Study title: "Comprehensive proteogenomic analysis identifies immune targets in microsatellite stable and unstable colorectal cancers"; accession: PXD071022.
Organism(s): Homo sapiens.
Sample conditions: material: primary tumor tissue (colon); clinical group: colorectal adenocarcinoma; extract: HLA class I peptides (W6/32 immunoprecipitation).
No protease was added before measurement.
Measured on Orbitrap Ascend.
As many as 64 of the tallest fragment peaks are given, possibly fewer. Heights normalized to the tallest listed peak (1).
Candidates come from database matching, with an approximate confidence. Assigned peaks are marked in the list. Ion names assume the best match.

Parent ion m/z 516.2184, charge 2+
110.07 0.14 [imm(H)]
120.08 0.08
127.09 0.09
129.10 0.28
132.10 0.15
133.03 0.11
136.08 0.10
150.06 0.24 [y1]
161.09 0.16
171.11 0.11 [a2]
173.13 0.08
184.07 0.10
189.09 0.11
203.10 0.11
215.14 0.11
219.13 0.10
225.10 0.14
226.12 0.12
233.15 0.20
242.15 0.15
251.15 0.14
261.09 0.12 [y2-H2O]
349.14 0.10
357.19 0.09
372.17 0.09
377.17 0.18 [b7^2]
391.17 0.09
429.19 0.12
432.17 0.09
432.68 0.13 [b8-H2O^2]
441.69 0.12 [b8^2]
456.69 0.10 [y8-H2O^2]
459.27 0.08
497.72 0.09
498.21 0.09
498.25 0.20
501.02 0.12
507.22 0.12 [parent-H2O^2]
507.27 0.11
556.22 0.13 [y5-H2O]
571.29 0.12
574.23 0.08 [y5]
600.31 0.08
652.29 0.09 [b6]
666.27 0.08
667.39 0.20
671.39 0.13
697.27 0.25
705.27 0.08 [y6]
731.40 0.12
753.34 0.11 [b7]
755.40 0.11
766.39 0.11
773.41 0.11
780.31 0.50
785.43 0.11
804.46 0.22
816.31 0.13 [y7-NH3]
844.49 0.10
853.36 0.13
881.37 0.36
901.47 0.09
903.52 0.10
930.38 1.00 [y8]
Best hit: TPQMHGTEM (prob. 99%)
Elemental formula: C41H66N12O15S2
Matched intensity: 31%
Backbone bonds with an ion: 6 of 8
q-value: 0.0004
Taxon: Homo sapiens
Precursor neutral mass: 1030.422 Da